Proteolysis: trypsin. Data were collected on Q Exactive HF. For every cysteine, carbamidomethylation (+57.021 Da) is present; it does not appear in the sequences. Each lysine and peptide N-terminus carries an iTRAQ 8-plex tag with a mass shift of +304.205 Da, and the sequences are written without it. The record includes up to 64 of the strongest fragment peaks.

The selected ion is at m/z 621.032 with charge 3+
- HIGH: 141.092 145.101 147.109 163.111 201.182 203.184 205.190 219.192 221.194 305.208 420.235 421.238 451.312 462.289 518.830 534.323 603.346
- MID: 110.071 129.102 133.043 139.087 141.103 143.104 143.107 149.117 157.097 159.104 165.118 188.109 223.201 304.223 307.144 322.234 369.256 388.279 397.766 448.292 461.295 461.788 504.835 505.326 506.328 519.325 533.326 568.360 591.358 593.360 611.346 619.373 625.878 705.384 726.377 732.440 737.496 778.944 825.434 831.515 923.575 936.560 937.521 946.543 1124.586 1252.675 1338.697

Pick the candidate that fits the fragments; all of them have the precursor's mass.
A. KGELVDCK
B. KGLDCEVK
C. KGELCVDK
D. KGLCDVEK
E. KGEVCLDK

Best fit: A
The b and y ion matches total 12 for A, 5 for B, 8 for C, 5 for D and 7 for E.

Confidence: 0.99
Fragment annotation: 451.312 -> y1 +K | 611.346 -> y2 +C | 726.377 -> y3 +D | 825.434 -> y4 +V | 1124.586 -> y7 +GEL | 737.496 -> b1 +K | 369.256 -> b1^2 | 397.766 -> b2^2 +G | 923.575 -> b3 +E | 462.289 -> b3^2 | 518.830 -> b4^2 +L | 568.360 -> b5^2 +V | 625.878 -> b6^2 +D | 133.043 -> imm. C(cam) | 305.208 -> intact tag